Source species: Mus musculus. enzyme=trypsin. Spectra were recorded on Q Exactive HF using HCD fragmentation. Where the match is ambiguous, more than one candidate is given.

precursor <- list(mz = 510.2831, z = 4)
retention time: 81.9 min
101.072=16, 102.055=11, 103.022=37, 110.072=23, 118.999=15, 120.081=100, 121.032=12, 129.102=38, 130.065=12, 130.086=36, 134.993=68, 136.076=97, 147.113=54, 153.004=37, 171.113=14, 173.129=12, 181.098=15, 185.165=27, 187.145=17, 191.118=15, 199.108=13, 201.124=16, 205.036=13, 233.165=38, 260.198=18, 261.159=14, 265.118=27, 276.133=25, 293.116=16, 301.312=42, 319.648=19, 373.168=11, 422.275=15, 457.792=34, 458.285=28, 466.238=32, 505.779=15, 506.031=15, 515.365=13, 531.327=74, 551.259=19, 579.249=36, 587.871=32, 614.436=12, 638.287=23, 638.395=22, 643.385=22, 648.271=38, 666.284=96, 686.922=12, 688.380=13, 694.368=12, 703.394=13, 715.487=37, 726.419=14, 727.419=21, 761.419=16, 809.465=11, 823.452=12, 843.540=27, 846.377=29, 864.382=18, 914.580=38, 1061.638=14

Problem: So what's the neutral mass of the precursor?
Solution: Neutral mass = 4 × (m/z − 1.00728) = 2037.103 Da.

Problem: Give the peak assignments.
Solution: [(101.072, "Imm-Q"), (120.081, "Imm-F"), (129.102, "y(1)-H2O"), (130.086, "y(1)-NH3"), (136.076, "Imm-Y"), (147.113, "y(1)"), (171.113, "internal PT-CO"), (173.129, "internal TV-CO"), (181.098, "internal PT-H2O"), (199.108, "internal PT"), (201.124, "internal TV"), (233.165, "internal LF-CO"), (260.198, "y(2)"), (261.159, "internal LF"), (373.168, "b(7)-H2O^2"), (422.275, "y(7)^2"), (457.792, "y(8)^2"), (458.285, "y(12)^3"), (505.779, "precursor-H2O^4"), (506.031, "precursor-NH3^4"), (515.365, "y(4)"), (531.327, "y(9)^2"), (551.259, "a(5)"), (579.249, "b(5)"), (587.871, "y(10)^2"), (614.436, "y(5)"), (638.287, "a(6)"), (638.395, "y(11)^2"), (648.271, "b(6)-H2O"), (666.284, "b(6)"), (686.922, "y(12)^2"), (715.487, "y(6)"), (843.540, "y(7)"), (846.377, "b(8)-H2O"), (864.382, "b(8)"), (914.580, "y(8)"), (1061.638, "y(9)")]

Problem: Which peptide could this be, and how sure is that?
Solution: DGRSYSPTLFAQTVRVLK [confident]

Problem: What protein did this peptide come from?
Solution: Ubiquitin conjugation factor E4 A (Ube4a, E9Q735), residues 897 to 914.

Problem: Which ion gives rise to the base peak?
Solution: Assignment for m/z 120.081: Imm-F, i.e. the immonium ion of phenylalanine.

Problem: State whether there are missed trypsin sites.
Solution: The sequence shows 2: after R3 and R15.

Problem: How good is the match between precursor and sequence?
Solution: The calculated m/z comes out at 510.2825, for an error of +1.3 ppm.